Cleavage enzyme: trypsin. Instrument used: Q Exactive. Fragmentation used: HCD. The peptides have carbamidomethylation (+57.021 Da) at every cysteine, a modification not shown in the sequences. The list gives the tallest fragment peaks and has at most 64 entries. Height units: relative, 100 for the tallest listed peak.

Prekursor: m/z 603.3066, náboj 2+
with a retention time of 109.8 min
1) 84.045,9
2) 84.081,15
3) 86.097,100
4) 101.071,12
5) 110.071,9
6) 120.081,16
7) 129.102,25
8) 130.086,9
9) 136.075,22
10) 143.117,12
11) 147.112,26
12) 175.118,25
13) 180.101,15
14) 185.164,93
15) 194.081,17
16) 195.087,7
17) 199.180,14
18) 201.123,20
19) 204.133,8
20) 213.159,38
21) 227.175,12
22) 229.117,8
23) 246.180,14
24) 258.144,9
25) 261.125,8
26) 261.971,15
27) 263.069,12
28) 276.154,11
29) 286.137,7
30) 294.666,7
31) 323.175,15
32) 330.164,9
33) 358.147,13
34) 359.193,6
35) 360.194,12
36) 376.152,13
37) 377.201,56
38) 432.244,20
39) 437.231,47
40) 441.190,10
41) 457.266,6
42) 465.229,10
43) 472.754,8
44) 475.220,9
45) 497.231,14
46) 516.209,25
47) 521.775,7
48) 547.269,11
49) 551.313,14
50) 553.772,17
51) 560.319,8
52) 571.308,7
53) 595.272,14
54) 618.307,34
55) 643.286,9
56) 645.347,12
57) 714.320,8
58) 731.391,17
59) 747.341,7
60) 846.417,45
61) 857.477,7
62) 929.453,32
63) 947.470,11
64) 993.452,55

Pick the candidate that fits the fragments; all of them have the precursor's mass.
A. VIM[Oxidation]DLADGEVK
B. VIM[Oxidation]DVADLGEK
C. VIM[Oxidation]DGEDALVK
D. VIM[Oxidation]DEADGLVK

Choice A, VIM[Oxidation]DLADGEVK. Tally of matched b and y ions: 13 for A, 10 for B, 10 for C and 10 for D.

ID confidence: 99%
Assigned peaks:
immonium E-H2O: 84.045
immonium K-NH3: 84.081
immonium L/I: 86.097
y(1)-H2O: 129.102
y(1)-NH3: 130.086
y(1): 147.112
a(2): 185.164
int DL-CO: 201.123
b(2): 213.159
int DL: 229.117
y(2): 246.180
int IM[Oxidation]: 261.125
int M[Oxidation]D: 263.069
int GEV: 286.137
b(3): 360.194
int IM[Oxidation]D: 376.152
y(4): 432.244
y(9)-CH4SO^2+: 465.229
b(4): 475.220
y(9)^2+: 497.231
y(10)-CH4SO^2+: 521.775
y(5): 547.269
y(10)^2+: 553.772
precursor-CH4SO^2+: 571.308
y(6): 618.307
y(7): 731.391
y(8): 846.417
y(9)-CH4SO: 929.453
y(9): 993.452